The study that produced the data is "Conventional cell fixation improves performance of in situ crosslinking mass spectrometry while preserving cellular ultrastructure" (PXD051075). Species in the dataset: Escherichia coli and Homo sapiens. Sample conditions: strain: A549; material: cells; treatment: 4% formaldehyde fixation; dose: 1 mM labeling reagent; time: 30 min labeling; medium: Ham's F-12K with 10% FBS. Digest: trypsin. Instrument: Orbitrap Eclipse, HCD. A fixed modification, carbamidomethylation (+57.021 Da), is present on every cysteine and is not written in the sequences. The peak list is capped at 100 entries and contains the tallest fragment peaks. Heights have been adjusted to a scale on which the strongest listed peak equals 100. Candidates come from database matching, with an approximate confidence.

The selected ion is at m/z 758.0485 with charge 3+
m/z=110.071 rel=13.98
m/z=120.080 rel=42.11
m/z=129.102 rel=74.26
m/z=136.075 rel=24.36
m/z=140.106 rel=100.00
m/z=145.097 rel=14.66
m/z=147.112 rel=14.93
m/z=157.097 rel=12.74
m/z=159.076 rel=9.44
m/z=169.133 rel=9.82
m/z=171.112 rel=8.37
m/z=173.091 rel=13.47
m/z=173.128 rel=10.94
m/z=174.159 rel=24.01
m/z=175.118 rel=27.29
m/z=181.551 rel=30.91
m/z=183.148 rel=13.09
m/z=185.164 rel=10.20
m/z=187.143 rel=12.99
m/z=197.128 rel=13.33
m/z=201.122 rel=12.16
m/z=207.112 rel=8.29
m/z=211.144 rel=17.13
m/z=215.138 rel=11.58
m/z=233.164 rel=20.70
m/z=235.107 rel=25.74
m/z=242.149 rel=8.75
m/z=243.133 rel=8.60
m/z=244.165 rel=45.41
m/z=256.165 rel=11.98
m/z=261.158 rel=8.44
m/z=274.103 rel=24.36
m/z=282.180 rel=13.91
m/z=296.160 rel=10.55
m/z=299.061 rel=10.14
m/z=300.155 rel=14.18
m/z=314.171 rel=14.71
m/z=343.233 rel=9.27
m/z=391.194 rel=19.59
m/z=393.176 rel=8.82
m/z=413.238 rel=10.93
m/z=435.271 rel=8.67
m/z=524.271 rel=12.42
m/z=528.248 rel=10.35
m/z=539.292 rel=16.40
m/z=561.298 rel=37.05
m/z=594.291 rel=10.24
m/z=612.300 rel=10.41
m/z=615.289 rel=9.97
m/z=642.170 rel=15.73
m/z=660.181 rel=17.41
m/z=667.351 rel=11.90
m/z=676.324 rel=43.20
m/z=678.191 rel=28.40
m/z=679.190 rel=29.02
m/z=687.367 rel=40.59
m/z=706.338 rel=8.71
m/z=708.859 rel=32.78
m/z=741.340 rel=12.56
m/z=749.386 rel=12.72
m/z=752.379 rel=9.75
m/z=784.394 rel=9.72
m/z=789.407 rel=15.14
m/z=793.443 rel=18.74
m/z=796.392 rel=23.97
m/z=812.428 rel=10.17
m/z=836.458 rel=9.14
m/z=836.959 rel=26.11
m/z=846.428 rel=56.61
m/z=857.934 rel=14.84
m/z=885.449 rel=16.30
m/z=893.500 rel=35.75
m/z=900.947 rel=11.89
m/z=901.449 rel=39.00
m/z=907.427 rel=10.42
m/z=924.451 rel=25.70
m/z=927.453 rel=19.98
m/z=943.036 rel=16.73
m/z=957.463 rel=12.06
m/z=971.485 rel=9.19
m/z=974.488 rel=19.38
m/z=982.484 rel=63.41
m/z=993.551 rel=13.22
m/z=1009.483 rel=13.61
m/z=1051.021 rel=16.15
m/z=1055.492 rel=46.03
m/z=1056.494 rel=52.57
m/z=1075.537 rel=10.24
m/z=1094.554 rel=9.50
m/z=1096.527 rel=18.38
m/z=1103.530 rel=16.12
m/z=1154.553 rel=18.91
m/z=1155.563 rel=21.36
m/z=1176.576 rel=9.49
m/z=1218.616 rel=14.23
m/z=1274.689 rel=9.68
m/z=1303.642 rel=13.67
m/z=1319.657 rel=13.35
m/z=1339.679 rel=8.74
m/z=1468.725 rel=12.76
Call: ATDK[Propionyl]SFVEK[Propionyl]VMQEQGTHPK
Chance of being right: 90%
Lower-ranked matches: none
Theoretical neutral mass: 2271.1205 Da
Precursor error: +1.4 ppm
Matched intensity: 24%
Protein: Myosin-9 (MYH9, P35579)
Residues: 537-555
Measured neutral mass: 2271.124 Da
Order not shown by the fragments: A1-T2, D3-K4, S5-F6, V7-K9, G15-H17
Assignments:
imm H	110.071
imm F	120.080
y1-H2O	129.102
a2	145.097
y1	147.112
b2	173.091
y2	244.165
y9^2+	528.248
y5	539.292
y6	667.351
b6	706.338
y7	796.392
y15^2+	900.947
y8-NH3	907.427
y8	924.451
y9	1055.492
y9 iso1	1056.494
y10	1154.553
y10 iso1	1155.563